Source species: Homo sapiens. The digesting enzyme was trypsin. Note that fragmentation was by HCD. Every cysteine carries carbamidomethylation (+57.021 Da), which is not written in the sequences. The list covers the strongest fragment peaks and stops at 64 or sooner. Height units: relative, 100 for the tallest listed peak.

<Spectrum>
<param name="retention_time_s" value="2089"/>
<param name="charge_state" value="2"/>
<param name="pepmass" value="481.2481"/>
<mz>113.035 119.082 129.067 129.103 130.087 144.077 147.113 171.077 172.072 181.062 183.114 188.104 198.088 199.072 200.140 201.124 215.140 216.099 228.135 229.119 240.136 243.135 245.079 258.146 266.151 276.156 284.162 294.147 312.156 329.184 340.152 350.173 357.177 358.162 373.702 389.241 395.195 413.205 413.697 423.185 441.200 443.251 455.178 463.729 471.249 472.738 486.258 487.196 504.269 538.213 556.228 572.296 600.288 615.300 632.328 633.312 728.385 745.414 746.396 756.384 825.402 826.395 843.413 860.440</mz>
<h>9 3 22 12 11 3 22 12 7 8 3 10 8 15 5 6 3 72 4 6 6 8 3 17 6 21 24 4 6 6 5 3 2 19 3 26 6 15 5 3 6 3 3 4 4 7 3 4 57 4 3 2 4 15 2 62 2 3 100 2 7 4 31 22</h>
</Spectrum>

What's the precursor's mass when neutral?
Take the m/z, subtract 1.00728, multiply what remains by 2, and you get 960.482 Da.

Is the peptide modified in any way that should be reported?
Yes. To be listed: deamidation on N5.

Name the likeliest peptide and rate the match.
TNLEN[+0.9840]LEK
Confidence: near certain

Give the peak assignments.
129.103 y(1)-H2O
130.087 y(1)-NH3
147.113 y(1)
188.104 a(2)
198.088 b(2)-H2O
199.072 b(2)-NH3
200.140 internal NL-CO
201.124 internal N[+0.9840]L-CO
215.140 internal LE-CO
216.099 b(2)
228.135 internal NL
229.119 internal N[+0.9840]L
243.135 internal LE
245.079 internal EN[+0.9840]
258.146 y(2)-H2O
276.156 y(2)
312.156 b(3)-NH3
329.184 b(3)
340.152 internal LEN[+0.9840]-H2O
357.177 internal NLE
358.162 internal LEN[+0.9840]
373.702 y(6)^2+
389.241 y(3)
441.200 b(4)-NH3
471.249 internal LEN[+0.9840]L
472.738 precursor-NH3^2+
486.258 y(4)-H2O
504.269 y(4)
556.228 b(5)-NH3
615.300 y(5)-H2O
633.312 y(5)
728.385 y(6)-H2O
746.396 y(6)
843.413 y(7)-NH3
860.440 y(7)

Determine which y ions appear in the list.
y1, y2, y3, y4, y5, y6 and y7.

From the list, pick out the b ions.
b2 and b3.